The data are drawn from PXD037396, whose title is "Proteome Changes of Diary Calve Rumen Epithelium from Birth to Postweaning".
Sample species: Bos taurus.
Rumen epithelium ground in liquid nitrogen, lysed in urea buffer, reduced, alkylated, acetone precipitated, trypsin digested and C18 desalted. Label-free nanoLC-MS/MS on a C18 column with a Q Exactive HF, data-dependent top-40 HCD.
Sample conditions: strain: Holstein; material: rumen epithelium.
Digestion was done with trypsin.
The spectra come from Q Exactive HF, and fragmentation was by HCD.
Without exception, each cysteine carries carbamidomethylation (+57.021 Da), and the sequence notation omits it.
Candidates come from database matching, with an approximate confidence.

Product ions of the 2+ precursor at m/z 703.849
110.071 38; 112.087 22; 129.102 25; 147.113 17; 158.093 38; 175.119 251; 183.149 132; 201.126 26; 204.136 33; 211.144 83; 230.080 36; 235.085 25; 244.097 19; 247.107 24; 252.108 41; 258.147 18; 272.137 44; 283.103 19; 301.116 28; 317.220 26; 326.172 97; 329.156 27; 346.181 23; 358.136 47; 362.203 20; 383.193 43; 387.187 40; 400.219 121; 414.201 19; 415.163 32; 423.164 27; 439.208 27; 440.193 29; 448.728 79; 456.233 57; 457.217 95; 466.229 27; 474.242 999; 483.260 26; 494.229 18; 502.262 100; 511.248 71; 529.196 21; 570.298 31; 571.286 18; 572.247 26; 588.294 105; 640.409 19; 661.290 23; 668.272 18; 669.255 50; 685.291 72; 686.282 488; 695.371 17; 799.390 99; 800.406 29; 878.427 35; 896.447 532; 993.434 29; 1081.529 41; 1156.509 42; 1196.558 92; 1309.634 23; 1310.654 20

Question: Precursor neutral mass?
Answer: 1405.683 Da [(m/z − 1.00728) × 2].

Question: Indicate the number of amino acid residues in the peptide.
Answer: The peptide is 13 residues long.

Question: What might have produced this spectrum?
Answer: PLDGQPPAEPTER (prob. 0.99)

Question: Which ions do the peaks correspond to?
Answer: y8 (896.447), y1 (175.119), a2 (183.149), y4 (502.262), y7 (799.390), b3 (326.172), y11 (1196.558), b2 (211.144), y8^2 (448.728), b5 (511.248), b4 (383.193), y10 (1081.529), y1-17 (158.093), internal DGQ (301.116), a5 (483.260), y12 (1309.634), Imm-R-17 (112.087), internal LDGQ (414.201), b5-17 (494.229)